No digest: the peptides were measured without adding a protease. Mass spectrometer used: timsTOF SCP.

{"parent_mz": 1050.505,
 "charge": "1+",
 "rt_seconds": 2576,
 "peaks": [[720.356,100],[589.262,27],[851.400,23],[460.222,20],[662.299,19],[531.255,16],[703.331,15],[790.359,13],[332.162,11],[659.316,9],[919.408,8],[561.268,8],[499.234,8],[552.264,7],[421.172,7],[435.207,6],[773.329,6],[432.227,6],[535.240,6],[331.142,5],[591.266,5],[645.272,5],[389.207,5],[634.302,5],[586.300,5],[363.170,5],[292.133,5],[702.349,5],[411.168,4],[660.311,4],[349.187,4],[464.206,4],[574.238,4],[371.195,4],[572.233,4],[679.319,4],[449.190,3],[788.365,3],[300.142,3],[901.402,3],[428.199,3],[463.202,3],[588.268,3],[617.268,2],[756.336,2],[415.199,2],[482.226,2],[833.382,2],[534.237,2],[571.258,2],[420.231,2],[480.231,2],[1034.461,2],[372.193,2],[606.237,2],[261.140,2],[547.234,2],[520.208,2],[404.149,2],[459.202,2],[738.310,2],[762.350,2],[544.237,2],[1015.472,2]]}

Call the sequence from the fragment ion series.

Precursor neutral mass is 1049.498 Da (m/z 1050.505, charge state 1+).

y ions read from the C-terminal end; the starting point is water plus a proton (19.018):
y2 261.140: +242.122 = tentatively E + L/I, or K + N, order unknown
y3 389.207: +128.067 = Q
y4 552.264: +163.057 = Y
y6 720.356: +168.092 = tentatively A + P, order unknown
y7 851.400: +131.044 = M
MH+ minus the last y ion: 199.11 = tentatively A + Q, order unknown

b series read N-terminus first; origin at a proton (1.007):
b? 331.142: +330.135 = an unassigned stretch
b? 428.199: +97.057 = P
b? 499.234: +71.035 = A
b? 662.299: +163.065 = Y
b? 790.359: +128.060 = Q
b? 919.408: +129.049 = E
Mass difference, last b ion to MH+ minus H2O: 113.09 = L/I

What the steps support is (199.11 Da)MPAYQEL; they leave the rest open. Any L could be I.

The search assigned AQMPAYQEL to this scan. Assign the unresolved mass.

The gap of 199.11 is AQ, calculated 199.096.
The peptide's calculated mass is 1049.485 Da.

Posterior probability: 0.99
Annotated peaks:
y_2+ 261.140
int(YQ) 292.133
int(MPA) 300.142
b_3+ 331.142
int(PAY) 332.162
int(AYQ) 363.170
y_3-H2O+ 371.195
y_3-H2O+ M+1 372.193
y_3+ 389.207
b_4-NH3+ 411.168
int(YQE) 421.172
b_4+ 428.199
int(PAYQ) 460.222
int(MPAY) 463.202
b_5+ 499.234
y_4-NH3+ 535.240
y_4+ 552.264
int(PAYQE) 589.262
a_6+ 634.302
b_6-NH3+ 645.272
b_6+ 662.299
y_6-H2O+ 702.349
y_6-NH3+ 703.331
y_6+ 720.356
b_7-NH3+ 773.329
b_7+ 790.359
y_7-H2O+ 833.382
y_7+ 851.400
b_8-H2O+ 901.402
b_8+ 919.408